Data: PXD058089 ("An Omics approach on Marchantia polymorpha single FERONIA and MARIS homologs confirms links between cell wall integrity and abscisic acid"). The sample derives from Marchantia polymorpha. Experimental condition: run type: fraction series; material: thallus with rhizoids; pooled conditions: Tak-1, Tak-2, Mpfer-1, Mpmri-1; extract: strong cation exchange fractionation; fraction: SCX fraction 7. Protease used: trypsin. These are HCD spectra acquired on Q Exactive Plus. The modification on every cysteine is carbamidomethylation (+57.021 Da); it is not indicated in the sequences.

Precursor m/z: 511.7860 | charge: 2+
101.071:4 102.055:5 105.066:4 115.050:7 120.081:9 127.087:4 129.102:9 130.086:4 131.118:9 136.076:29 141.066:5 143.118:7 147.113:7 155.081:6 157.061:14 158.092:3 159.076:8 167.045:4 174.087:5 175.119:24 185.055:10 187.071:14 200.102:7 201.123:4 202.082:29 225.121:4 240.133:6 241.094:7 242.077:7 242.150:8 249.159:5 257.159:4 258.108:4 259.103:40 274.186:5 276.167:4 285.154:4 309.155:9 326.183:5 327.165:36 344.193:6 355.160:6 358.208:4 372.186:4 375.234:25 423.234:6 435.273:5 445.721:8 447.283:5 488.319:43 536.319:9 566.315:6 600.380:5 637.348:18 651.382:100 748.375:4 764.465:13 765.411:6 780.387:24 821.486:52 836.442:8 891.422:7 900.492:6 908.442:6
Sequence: SNGLYITVR (almost certain, 99%)
Calculated monoisotopic mass: 1021.5556 Da | Error: +1.8 ppm | Intensity explained: 56% | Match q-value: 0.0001 | Observed mass: 1021.557 Da | Stretches of unproven order: S1-N2
Marked peaks: 136.076 Y immonium, 158.092 y1-NH3, 174.087 a2, 175.119 y1, 185.055 b2-NH3, 201.123 internal-TV, 202.082 b2, 241.094 b3-H2O, 242.077 b3-NH3, 257.159 y2-NH3, 259.103 b3, 274.186 y2, 285.154 internal-NGL, 344.193 a4, 355.160 b4-NH3, 358.208 y3-NH3, 372.186 b4, 375.234 y3, 488.319 y4, 651.382 y5, 764.465 y6, 821.486 y7